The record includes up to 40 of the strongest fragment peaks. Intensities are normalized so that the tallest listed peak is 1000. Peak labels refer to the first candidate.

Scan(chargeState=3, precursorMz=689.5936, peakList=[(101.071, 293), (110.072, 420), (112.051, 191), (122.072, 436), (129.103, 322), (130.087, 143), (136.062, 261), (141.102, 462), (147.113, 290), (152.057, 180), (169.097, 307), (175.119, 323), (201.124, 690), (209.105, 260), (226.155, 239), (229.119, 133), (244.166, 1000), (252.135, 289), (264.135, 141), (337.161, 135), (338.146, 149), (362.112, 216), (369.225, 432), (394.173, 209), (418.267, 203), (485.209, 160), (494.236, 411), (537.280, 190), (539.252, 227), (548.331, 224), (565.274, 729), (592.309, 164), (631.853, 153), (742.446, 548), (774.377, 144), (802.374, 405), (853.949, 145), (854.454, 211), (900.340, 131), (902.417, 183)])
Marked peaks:
147.113  y(1)
244.166  y(2)
229.119  b(2)
494.236  b(4)
565.274  b(5)
129.103  y(1)-H2O
130.087  y(1)-NH3
226.155  y(2)-H2O
485.209  y(9)-H3PO4 2+
902.417  b(9)-H3PO4
201.124  a(2)
537.280  a(5)
337.161  internal-QHA
101.071  Imm-Q
110.072  Imm-H
Top hit: DIQHAPGS(+79.97)NPS(+79.97)SGFST(+79.97)PK, 0.25 / DIQHAPGS(+79.97)NPS(+79.97)SGFS(+79.97)TPK, 0.20 / DIQHAPGS(+79.97)NPSS(+79.97)GFST(+79.97)PK, 0.15 / DIQHAPGS(+79.97)NPSS(+79.97)GFS(+79.97)TPK, 0.10
Localization is not certain.

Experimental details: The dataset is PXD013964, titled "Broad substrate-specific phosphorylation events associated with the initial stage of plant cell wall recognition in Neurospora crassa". Biological source: Neurospora crassa. Cleaved with trypsin. The experiment used Q Exactive as its mass spectrometer.